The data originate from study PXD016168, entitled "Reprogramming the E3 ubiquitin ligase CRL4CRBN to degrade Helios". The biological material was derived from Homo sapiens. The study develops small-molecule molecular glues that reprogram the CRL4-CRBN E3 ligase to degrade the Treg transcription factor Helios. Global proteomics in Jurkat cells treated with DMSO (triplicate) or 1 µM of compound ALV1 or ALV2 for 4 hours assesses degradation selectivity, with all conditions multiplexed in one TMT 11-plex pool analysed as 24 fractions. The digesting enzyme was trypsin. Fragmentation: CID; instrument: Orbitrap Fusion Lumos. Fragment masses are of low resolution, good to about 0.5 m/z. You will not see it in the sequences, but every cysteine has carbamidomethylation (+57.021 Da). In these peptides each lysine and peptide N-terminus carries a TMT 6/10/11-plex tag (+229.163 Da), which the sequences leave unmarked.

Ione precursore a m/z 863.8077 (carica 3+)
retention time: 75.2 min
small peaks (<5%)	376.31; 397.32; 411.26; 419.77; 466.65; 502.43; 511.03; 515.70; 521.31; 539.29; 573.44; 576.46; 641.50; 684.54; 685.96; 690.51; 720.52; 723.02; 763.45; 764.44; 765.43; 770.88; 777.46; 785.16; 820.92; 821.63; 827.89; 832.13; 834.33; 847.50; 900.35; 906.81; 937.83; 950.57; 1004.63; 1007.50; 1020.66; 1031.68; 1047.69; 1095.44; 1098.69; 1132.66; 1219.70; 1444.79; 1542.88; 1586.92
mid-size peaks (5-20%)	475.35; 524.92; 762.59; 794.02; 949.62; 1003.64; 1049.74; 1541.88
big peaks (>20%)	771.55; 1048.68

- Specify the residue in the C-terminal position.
  Lysine, symbol K.

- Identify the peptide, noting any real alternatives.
  LLNNHQVPPQSEPESNSLK
Confidence: very strong

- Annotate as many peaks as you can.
  777.46  y5
1003.64  y7
502.43  y7(2+)
1132.66  y8
1219.70  y9
1444.79  y11
1541.88  y12
771.55  y12(2+)
820.92  y13(2+)
684.54  b4
821.63  b5
949.62  b6
475.35  b6(2+)
1048.68  b7
524.92  b7(2+)
685.96  b10(2+)
1586.92  b12
794.02  b12(2+)
762.59  y12-18(2+)
1031.68  b7-17
785.16  b12-18(2+)
1020.66  a7
950.57  b6 13C
1004.63  y7 13C
1049.74  b7 13C
1542.88  y12 13C

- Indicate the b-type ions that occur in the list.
  b4, b5, b6, b7, b10 and b12.

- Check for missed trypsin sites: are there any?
  None.

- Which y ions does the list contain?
  y5, y7, y8, y9, y11, y12 and y13.